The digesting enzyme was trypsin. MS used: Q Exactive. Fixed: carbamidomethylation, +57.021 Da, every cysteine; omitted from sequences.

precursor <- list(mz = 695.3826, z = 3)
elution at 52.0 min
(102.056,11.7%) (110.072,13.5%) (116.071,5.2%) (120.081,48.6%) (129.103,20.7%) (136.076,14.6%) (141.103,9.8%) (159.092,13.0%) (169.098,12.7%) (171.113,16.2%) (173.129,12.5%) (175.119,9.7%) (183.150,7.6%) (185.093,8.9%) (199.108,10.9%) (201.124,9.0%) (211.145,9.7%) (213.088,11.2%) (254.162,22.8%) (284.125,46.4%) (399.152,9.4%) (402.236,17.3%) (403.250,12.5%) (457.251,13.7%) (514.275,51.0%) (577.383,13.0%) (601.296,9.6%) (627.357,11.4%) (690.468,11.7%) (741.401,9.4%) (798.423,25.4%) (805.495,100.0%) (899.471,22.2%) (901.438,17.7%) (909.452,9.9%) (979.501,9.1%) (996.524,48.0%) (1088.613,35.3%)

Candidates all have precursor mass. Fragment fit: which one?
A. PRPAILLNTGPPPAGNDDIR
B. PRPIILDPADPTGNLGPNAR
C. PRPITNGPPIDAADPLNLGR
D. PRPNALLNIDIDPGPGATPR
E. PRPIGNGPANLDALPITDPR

B, PRPIILDPADPTGNLGPNAR.

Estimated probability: 99%
Matched peaks: [(805.495, "b7"), (514.275, "y5"), (996.524, "y10"), (284.125, "int(DPA)"), (1088.613, "b10"), (798.423, "y8"), (254.162, "b2"), (899.471, "y9"), (171.113, "int(LG)"), (457.251, "y4"), (577.383, "b5"), (169.098, "int(PA)"), (403.250, "b7²⁺"), (690.468, "b6"), (627.357, "y6"), (213.088, "int(DP)"), (199.108, "int(PT)"), (141.103, "int(PA-CO)"), (211.145, "int(PI)"), (175.119, "y1"), (399.152, "int(DPAD)"), (741.401, "y7"), (979.501, "y10-NH3"), (185.093, "int(DP-CO)"), (183.150, "int(PI-CO)")]